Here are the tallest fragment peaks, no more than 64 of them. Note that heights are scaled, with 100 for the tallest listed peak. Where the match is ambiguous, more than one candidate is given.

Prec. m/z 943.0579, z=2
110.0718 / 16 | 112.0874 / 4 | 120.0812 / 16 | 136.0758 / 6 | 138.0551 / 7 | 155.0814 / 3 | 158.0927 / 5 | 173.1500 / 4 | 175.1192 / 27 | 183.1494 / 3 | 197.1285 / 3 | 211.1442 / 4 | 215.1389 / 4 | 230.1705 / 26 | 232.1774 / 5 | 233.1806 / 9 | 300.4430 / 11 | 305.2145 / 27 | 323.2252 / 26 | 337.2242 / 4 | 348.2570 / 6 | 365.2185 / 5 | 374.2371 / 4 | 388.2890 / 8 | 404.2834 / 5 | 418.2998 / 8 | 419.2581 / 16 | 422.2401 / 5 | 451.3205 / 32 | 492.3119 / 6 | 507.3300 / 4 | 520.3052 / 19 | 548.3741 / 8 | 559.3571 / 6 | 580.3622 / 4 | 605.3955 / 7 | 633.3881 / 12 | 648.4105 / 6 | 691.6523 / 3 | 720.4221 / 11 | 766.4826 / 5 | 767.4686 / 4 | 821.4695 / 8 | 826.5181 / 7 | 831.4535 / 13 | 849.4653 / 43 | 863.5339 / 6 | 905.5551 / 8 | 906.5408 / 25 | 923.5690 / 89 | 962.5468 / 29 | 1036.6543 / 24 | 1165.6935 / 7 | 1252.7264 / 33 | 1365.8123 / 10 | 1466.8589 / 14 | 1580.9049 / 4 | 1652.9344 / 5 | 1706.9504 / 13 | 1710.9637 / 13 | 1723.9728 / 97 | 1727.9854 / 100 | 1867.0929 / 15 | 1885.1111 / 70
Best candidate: (tmtpro)-NTISEIPPGIGLLTR 99%
Calculated monoisotopic mass: 1884.1005 Da
Precursor mass error: +0.4 ppm
Explained intensity: 53%
Bond coverage: 9 of 14
Protein match: Leucine-rich repeat-containing protein 39 (LRRC39, Q96DD0)
Organism: Homo sapiens
Residues the ladder does not order: P8-I10, G11-T14
Peak labels:
y_9	923.5690
p	1885.1111
b_5	849.4653
y_12	1252.7264
b_6	962.5468
tag ion	305.2145
y_1	175.1192
y_9-NH3	906.5408
y_10	1036.6543
b_2	520.3052
b_1	419.2581
y_14	1466.8589
b_5-H2O	831.4535
b_3	633.3881
b_4	720.4221
y_13	1365.8123
a_5	821.4695
y_9-H2O	905.5551
y_8	826.5181
y_11	1165.6935
a_3	605.3955
a_2	492.3119
y_5	559.3571
y_1-NH3	158.0927
internal IPPG	365.2185
internal PPGIG	422.2401
internal IP	211.1442
internal TI	215.1389
Imm-R-NH3	112.0874
internal IP-CO	183.1494
internal PG	155.0814
internal TI-H2O	197.1285

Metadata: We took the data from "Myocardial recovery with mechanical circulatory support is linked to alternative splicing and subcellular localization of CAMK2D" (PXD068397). The sample originates from Homo sapiens. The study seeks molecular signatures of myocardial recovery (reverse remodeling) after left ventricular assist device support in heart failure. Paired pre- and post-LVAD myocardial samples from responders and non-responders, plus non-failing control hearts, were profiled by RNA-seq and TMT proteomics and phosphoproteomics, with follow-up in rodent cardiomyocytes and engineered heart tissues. The enzyme used for digestion was trypsin. MS/MS acquired on Q Exactive HF-X. Multiply charged fragments may be listed at their singly charged m/z, since the data were charge-deconvoluted.